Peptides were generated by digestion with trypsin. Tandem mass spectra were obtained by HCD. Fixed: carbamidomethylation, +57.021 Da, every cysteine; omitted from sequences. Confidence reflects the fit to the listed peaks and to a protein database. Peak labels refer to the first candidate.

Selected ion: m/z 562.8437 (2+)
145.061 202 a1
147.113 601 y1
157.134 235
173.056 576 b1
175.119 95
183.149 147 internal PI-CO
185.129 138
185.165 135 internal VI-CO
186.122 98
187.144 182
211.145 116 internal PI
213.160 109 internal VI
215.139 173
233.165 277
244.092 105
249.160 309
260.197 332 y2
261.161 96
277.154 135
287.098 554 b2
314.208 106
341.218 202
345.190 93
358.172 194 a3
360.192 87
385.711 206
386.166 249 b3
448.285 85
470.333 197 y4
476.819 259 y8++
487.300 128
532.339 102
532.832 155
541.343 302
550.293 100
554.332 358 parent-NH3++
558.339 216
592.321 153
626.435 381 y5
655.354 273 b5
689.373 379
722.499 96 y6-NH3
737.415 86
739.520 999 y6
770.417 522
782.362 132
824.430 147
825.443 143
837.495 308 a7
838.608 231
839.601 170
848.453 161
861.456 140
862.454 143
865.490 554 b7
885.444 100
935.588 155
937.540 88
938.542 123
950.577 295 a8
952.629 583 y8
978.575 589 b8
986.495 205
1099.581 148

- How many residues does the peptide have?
  Number of residues: 9.

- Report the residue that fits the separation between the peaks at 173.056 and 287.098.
  The gap is 114.042, which matches asparagine (N), residue mass 114.043.

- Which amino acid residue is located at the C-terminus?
  Lysine, written K.

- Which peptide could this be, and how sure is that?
  [+43.0058]-ENVIRPILK
Match confidence: high

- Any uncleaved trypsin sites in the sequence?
  No missed sites.

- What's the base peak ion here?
  The peak at m/z 739.520 is the ion y6, which here means the last 6 residues (IRPILK), charge 1+.